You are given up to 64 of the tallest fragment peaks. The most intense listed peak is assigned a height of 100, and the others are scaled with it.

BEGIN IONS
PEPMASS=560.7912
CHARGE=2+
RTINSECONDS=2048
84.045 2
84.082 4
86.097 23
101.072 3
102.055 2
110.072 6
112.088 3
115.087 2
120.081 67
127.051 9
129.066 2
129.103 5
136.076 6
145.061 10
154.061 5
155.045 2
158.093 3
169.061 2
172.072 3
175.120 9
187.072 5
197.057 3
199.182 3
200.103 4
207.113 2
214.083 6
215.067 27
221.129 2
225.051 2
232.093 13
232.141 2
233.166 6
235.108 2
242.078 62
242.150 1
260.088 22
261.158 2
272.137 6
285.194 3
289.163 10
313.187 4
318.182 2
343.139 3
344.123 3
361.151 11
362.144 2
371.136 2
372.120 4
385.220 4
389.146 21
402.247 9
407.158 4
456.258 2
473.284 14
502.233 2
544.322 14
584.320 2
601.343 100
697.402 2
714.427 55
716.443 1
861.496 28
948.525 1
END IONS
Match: (cam)-DSFLGAALGGR
Assignment confidence: 65%
Other possibilities: D(cam)SFLGAALGGR [25%]
The fragments leave the site open.
Source protein: Prolyl hydroxylase EGLN2 (EGLN2, Q96KS0) | Position in protein: 195-205 | Organism: Homo sapiens | Observed mass: 1119.568 Da
Explained peaks (first sequence):
m/z 175.12: y1
m/z 232.14: y2
m/z 289.16: y3
m/z 402.25: y4
m/z 473.28: y5
m/z 544.32: y6
m/z 601.34: y7
m/z 714.43: y8
m/z 861.50: y9
m/z 948.53: y10
m/z 260.09: b2
m/z 407.16: b3
m/z 158.09: y1-NH3
m/z 272.14: y3-NH3
m/z 385.22: y4-NH3
m/z 456.26: y5-NH3
m/z 584.32: y7-NH3
m/z 697.40: y8-NH3
m/z 242.08: b2-H2O
m/z 389.15: b3-H2O
m/z 502.23: b4-H2O
m/z 145.06: a1
m/z 232.09: a2
m/z 101.07: internal GA-CO
m/z 129.07: internal GA
m/z 200.10: internal GAA
m/z 207.11: internal SF-CO
m/z 233.17: internal FL-CO
m/z 235.11: internal SF
m/z 242.15: internal LGA
m/z 261.16: internal FL
m/z 313.19: internal LGAA
m/z 318.18: internal FLG
m/z 86.10: immonium L/I
m/z 112.09: immonium R-NH3
m/z 120.08: immonium F

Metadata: Sample origin: Homo sapiens. The sample: material: cell lysate GST pull-down; extract: GST affinity purification, tryptic peptides. Digest: trypsin. For these measurements the instrument was Q Exactive and fragmentation was done by HCD.